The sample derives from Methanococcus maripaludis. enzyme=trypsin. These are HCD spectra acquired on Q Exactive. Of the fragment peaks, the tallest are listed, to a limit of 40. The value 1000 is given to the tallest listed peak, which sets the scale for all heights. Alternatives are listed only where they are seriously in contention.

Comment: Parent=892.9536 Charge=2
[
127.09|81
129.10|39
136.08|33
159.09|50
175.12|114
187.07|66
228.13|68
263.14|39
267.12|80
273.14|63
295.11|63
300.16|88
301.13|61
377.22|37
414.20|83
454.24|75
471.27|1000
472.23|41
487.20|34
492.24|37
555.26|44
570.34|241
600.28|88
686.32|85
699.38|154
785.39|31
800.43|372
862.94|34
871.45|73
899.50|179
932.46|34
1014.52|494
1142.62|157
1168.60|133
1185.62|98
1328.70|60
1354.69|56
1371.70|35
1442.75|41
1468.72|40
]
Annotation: 159.09: immonium W, 175.12: y1, 187.07: b2, 228.13: internal IN, 273.14: internal NW-CO, 300.16: b3, 301.13: internal NW, 414.20: b4, 454.24: y4-NH3, 471.27: y4, 472.23: internal NWK(+43.01), 570.34: y5, 600.28: b5, 699.38: y6, 800.43: y7, 899.50: y8, 1014.52: y9, 1168.60: y10-NH3, 1185.62: y10, 1354.69: y11-NH3, 1371.70: y11, 1468.72: y12-NH3
Peptide: DAINWK(+43.01)DVTEVPAQR
Certainty: very likely
Mods: carbamylation on K6
Calculated monoisotopic mass: 1783.8853 Da
Precursor neutral mass: 1783.893 Da